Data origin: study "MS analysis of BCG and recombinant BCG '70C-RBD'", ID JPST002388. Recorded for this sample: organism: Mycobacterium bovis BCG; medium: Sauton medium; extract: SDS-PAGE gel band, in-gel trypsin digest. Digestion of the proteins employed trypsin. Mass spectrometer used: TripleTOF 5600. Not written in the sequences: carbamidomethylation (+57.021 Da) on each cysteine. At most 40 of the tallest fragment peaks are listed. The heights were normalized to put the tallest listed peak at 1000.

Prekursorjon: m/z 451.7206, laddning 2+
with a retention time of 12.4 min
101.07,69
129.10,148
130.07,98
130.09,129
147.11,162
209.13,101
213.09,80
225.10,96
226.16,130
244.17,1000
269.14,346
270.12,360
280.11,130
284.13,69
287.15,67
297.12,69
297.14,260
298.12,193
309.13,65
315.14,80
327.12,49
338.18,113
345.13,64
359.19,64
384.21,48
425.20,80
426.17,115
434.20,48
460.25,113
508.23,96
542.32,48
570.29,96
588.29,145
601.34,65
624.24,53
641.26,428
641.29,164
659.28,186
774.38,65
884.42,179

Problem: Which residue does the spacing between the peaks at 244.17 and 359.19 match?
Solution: The separation is 115.02, consistent with aspartate (D) at residue mass 115.03.

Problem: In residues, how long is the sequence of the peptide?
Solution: The peptide is 7 residues long.

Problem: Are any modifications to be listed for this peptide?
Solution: Nope.

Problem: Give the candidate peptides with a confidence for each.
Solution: {"QWQTDPK": "99%"}

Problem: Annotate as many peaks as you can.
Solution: 147.11: y_1; 244.17: y_2; 359.19: y_3; 460.25: y_4; 588.29: y_5; 774.38: y_6; 315.14: b_2; 659.28: b_5; 129.10: y_1-H2O; 130.09: y_1-NH3; 226.16: y_2-H2O; 570.29: y_5-H2O; 297.14: b_2-H2O; 298.12: b_2-NH3; 425.20: b_3-H2O; 426.17: b_3-NH3; 641.26: b_5-H2O; 101.07: a_1; 287.15: a_2; 327.12: internal-QTD-H2O; 345.13: internal-QTD

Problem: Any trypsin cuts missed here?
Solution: Missed sites: 0.

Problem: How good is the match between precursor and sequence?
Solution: Theoretical m/z 451.7220; mass error -3.0 ppm.